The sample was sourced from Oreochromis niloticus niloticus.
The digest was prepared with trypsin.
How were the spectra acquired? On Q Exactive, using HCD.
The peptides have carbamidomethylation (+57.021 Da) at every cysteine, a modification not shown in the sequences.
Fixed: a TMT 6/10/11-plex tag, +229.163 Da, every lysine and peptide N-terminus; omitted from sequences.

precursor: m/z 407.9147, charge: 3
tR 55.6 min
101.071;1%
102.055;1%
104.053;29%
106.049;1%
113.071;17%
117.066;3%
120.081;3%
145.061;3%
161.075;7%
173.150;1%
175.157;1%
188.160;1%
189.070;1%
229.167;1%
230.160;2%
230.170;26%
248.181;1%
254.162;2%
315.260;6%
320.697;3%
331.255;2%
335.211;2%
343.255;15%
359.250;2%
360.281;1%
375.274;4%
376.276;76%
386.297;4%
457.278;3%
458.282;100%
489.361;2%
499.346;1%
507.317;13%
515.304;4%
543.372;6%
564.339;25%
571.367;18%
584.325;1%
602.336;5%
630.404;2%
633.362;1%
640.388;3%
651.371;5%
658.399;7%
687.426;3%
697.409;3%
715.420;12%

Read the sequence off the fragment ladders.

The uncharged mass of the precursor at m/z 407.9147 (3+) is 1220.722 Da.

Start at 19.018 (water plus a proton) and follow the y series from the C-terminus:
y1 376.276: +357.258 = K(+229.16)
y2 507.317: +131.041 = M
y3 564.339: +57.022 = G
y4 651.371: +87.032 = S
Gap from the last y ion to MH+: 570.36 = residues left unassigned

b ions, from the N-terminus, starting at a proton (1.007):
b1 343.255: +342.248 = L/I with the terminal +229.16
b2 458.282: +115.027 = D
b3 571.367: +113.085 = L/I
b4 658.399: +87.032 = S
b5 715.420: +57.021 = G
Difference between MH+ less water and the last b ion: 488.30 = a gap, perhaps K(+229.16) + M

The peptide matched here is IDISGMK; its mass is calculated as 1220.720 Da. The ladders do not distinguish L from I.

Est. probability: 99%
Fragment ions:
mz,ion
104.053,imm M
117.066,SG-CO internal
145.061,SG internal
161.075,GM-CO internal
189.070,GM internal
230.170,tag ion
254.162,y2^2+
315.260,a1
343.255,b1
359.250,y1-NH3
376.276,y1
458.282,b2
507.317,y2
543.372,a3
564.339,y3
571.367,b3
630.404,a4
633.362,y4-H2O
640.388,b4-H2O
651.371,y4
658.399,b4
687.426,a5
697.409,b5-H2O
715.420,b5